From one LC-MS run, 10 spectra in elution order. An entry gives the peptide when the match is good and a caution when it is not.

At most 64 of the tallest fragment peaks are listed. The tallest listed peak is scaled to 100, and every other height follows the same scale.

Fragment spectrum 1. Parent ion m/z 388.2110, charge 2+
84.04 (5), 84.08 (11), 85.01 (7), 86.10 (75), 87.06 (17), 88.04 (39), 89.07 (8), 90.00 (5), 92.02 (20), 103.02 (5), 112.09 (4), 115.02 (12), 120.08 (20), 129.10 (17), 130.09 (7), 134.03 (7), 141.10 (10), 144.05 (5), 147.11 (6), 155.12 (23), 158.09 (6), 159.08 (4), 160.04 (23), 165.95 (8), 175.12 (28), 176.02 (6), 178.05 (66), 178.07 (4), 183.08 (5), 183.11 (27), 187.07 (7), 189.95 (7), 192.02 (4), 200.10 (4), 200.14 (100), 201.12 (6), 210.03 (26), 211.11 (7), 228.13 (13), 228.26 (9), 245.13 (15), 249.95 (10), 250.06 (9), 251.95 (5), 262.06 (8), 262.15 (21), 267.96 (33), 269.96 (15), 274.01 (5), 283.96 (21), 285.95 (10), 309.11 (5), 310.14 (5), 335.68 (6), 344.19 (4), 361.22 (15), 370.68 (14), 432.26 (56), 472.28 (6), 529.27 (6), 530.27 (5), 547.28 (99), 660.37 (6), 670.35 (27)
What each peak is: imm L/I at 86.10 | a1 at 87.06 | imm D at 88.04 | imm R-NH3 at 112.09 | y1-NH3 at 158.09 | DA-CO internal at 159.08 | y1 at 175.12 | DA internal at 187.07 | a2 at 200.14 | b2-NH3 at 211.11 | b2 at 228.13 | y2-NH3 at 245.13 | y2 at 262.15 | y3-NH3 at 344.19 | y3 at 361.22 | y4 at 432.26 | y5-H2O at 529.27 | y5 at 547.28 | y6 at 660.37
Match: NLDAVSR as its M+1 isotope (0.99)
Formula: C31H55N11O12
Theoretical neutral mass: 773.4032 Da
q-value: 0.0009

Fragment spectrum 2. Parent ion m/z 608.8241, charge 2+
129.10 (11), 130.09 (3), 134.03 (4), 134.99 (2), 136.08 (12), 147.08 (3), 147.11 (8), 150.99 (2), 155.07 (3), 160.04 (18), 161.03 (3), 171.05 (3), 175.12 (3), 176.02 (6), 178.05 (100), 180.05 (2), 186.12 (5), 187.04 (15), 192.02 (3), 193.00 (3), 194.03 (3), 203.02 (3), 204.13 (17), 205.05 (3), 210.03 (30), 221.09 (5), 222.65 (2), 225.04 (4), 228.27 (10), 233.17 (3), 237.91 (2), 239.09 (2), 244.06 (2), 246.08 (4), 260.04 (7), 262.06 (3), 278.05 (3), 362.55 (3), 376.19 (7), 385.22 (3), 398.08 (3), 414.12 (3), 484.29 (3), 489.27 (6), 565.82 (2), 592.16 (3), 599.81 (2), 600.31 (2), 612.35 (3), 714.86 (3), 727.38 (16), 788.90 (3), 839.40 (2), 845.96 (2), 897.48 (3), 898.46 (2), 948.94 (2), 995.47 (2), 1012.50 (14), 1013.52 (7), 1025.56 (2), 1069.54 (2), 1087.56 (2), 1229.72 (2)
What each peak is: y1-H2O at 129.10 | y1-NH3 at 130.09 | y1 at 147.11 | y2-H2O at 186.12 | y2 at 204.13 | y4 at 376.19 | b3 at 385.22 | b4 at 484.29 | y5 at 489.27 | precursor-NH3(2+) at 599.81 | precursor-NH3(2+) 13C at 600.31 | b5 at 612.35 | b6 at 727.38 | b8 at 897.48 | b9-NH3 at 995.47 | b9 at 1012.50 | b10 at 1069.54
Match: RVEVQDLGDGK as its M+1 isotope (0.99)
Formula: C50H86N16O19
Theoretical neutral mass: 1214.6255 Da
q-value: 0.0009

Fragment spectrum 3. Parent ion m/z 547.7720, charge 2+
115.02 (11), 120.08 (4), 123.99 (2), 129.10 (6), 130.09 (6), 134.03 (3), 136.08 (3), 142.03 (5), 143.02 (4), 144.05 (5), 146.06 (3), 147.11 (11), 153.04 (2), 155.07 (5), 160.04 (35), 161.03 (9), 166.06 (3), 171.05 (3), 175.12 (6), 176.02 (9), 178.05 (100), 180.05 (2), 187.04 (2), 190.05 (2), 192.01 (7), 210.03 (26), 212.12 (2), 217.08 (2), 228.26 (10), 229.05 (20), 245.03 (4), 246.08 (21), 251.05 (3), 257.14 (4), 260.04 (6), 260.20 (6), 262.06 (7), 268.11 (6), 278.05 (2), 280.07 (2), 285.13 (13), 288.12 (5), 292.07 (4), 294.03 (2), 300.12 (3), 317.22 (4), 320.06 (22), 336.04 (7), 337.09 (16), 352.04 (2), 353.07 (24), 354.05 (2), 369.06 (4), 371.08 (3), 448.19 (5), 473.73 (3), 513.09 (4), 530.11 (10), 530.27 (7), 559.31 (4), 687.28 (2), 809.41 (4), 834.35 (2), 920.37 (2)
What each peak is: imm F at 120.08 | y1-H2O at 129.10 | y1-NH3 at 130.09 | imm Y at 136.08 | y1 at 147.11 | a2 at 257.14 | y2 at 260.20 | b2 at 285.13 | b3 at 448.19 | y8(2+) at 473.73 | y5 at 559.31 | y7 at 809.41 | b7 at 834.35
Match: FHYSPSDIK as its M+1 isotope (0.80); alternatively none of these (0.20)

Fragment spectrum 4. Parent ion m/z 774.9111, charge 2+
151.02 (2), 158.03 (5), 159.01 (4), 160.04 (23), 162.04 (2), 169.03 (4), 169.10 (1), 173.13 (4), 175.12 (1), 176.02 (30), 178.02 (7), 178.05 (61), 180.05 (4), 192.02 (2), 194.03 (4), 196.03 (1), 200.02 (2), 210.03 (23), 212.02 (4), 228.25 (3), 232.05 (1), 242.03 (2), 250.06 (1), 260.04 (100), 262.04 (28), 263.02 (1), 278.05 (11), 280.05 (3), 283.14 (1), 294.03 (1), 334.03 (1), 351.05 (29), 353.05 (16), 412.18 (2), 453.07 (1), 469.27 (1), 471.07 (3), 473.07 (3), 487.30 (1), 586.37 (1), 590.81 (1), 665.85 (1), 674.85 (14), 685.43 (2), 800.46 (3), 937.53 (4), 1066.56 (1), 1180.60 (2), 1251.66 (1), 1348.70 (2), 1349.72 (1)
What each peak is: a2 at 173.13 | y1 at 175.12 | y5 at 487.30 | y6 at 586.37 | y13-H2O(2+) at 665.85 | y13(2+) at 674.85 | y13 at 1348.70
Match: SLPVNEHDAVAVAAR (0.70); alternatively SIPARGKLM[Oxidation]SMWR (0.05); alternatively none of these (0.25)
Different peptides fit this precursor.

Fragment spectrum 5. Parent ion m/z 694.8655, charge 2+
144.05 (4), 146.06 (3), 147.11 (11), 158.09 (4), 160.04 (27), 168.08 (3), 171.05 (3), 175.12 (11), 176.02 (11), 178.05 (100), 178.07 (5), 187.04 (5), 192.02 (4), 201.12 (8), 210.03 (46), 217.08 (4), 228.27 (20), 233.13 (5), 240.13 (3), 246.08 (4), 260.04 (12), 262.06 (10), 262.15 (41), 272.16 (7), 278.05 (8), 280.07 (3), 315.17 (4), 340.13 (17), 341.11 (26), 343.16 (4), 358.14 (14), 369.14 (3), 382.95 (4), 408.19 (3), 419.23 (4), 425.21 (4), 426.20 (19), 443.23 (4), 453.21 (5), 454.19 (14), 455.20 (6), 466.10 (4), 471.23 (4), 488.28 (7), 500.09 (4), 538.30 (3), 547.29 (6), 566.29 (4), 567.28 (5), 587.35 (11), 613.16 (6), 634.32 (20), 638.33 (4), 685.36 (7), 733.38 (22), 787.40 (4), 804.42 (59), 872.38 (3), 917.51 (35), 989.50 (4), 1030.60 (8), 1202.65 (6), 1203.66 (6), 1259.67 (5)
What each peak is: a2 at 158.09 | b2-H2O at 168.08 | y1 at 175.12 | y2 at 262.15 | b4-H2O at 340.13 | b4-NH3 at 341.11 | GGDI internal at 343.16 | b4 at 358.14 | a5 at 443.23 | b5-H2O at 453.21 | b5-NH3 at 454.19 | b5 at 471.23 | y5 at 547.29 | b6-H2O at 566.29 | b6-NH3 at 567.28 | y6 at 634.32 | precursor-H2O(2+) at 685.36 | y7 at 733.38 | y8-NH3 at 787.40 | y8 at 804.42 | y9 at 917.51 | y10 at 1030.60 | y12 at 1202.65 | y12 13C at 1203.66 | y13 at 1259.67
Match: QGGDIIAVSAVDSR as its M+1 isotope (0.99)
Formula: C57H98N18O22
Theoretical neutral mass: 1386.7103 Da
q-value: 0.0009

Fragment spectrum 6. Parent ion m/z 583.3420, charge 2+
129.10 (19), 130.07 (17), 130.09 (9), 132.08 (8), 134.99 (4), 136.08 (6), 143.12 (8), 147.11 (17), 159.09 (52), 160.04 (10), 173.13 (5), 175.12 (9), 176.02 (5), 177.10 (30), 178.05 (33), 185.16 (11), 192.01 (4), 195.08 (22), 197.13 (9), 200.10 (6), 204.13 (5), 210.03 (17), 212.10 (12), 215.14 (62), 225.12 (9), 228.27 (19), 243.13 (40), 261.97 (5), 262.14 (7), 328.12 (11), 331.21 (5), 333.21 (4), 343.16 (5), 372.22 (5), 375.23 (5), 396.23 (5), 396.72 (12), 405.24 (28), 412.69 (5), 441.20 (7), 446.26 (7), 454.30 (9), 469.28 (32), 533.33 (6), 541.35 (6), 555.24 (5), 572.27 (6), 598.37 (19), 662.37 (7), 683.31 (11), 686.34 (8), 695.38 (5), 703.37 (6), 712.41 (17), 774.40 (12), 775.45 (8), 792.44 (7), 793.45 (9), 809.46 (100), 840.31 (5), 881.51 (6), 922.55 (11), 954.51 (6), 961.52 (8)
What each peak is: y1 at 175.12 | a2 at 215.14 | b2-H2O at 225.12 | b2 at 243.13 | y3 at 331.21 | y8-NH3(2+) at 396.72 | y8(2+) at 405.24 | y5 at 541.35 | y6 at 598.37 | y7-NH3 at 695.38 | y7 at 712.41 | y8-NH3 at 792.44 | y8-NH3 13C at 793.45 | y8 at 809.46 | y9 at 922.55
Match: EILPNGPIGVR as its M+1 isotope (0.99)
Formula: C52H89N15O15
Theoretical neutral mass: 1163.6663 Da
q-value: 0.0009

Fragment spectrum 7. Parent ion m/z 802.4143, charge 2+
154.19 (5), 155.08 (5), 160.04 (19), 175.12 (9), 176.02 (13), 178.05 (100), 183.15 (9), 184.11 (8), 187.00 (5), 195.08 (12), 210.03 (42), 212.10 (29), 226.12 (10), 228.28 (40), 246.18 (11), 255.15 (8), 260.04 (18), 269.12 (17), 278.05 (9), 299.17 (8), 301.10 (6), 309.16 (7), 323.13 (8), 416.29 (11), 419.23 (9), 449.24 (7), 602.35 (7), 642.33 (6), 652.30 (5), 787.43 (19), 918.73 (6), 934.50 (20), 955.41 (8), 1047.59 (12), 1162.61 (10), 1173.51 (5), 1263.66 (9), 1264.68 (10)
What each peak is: a2 at 184.11 | b2-NH3 at 195.08 | b2 at 212.10 | PGA internal at 226.12 | y2 at 246.18 | b3 at 269.12 | b4-NH3 at 323.13 | y4 at 416.29 | y6 at 602.35 | b7-NH3 at 652.30 | y8 at 787.43 | y9 at 934.50 | y10 at 1047.59 | y11 at 1162.61 | y12 at 1263.66
Match: NPGATDLFGQADAVVK as its M+1 isotope (0.99)
Formula: C70H111N19O24
Theoretical neutral mass: 1601.8049 Da
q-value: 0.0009

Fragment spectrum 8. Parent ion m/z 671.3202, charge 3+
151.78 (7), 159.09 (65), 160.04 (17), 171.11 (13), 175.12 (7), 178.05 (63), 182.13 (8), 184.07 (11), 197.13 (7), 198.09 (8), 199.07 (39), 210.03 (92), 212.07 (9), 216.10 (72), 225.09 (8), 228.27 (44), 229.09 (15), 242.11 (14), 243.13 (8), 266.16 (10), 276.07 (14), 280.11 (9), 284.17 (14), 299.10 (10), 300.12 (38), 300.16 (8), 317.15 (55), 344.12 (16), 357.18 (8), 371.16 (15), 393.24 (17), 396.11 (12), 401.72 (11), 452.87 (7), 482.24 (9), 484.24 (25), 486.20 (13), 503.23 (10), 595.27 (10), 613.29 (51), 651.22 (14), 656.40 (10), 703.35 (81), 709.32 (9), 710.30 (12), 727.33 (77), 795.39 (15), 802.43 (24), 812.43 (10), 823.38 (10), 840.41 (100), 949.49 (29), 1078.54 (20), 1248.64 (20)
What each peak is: b2-NH3 at 212.07 | b2 at 229.09 | y2-H2O at 266.16 | y2 at 284.17 | GLE internal at 300.16 | b3 at 344.12 | y7(2+) at 401.72 | y4-NH3 at 482.24 | b5 at 651.22 | y6 at 703.35 | y7 at 802.43 | y8 at 949.49 | y9 at 1078.54 | y11 at 1248.64
Match: [Carbamidomethyl]-GNDC[Carbamidomethyl]FIGLEFVGFNTHK (0.70); alternatively none of these (0.30)

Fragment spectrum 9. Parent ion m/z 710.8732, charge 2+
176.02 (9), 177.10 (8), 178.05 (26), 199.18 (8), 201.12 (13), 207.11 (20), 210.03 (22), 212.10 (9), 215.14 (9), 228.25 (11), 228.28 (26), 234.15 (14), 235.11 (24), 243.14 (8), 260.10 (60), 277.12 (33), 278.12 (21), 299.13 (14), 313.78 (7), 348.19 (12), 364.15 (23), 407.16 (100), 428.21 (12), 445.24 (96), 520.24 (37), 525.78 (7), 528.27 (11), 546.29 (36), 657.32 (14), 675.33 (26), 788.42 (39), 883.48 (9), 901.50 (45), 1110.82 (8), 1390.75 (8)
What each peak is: PN internal at 212.10 | y2 at 234.15 | EI internal at 243.14 | b2-H2O at 260.10 | FE internal at 277.12 | b2 at 278.12 | PNS internal at 299.13 | y3 at 348.19 | b3 at 407.16 | y4-NH3 at 428.21 | y4 at 445.24 | b4 at 520.24 | y5-H2O at 528.27 | y5 at 546.29 | y6-H2O at 657.32 | y6 at 675.33 | y7 at 788.42 | y8-H2O at 883.48 | y8 at 901.50
Match: [Carbamyl]-SFEILLETPNSK (0.90)
Formula: C63H101N15O22
Theoretical neutral mass: 1419.7246 Da
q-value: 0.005

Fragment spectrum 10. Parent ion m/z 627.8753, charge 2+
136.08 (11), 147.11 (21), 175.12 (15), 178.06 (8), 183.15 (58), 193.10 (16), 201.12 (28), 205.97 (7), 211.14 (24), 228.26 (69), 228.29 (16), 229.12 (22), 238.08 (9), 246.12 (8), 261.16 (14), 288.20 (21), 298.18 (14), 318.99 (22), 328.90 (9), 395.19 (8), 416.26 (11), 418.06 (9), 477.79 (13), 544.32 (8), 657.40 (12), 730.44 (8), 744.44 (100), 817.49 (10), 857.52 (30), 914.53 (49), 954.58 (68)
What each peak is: y1 at 175.12 | PL-CO internal at 183.15 | IS internal at 201.12 | PL internal at 211.14 | y2 at 288.20 | b3 at 298.18 | y3 at 416.26 | y8(2+) at 477.79 | y4 at 544.32 | y5 at 657.40 | y6 at 744.44 | y7 at 857.52 | y8 at 954.58
Match: SPLPISLQQLR as its M+3 isotope (0.90)
Formula: C56H98N16O16
Theoretical neutral mass: 1250.7347 Da

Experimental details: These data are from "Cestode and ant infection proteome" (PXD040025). The sample under study is from Temnothorax nylanderi. Protease used: trypsin. Which instrument and fragmentation? Q Exactive HF and HCD.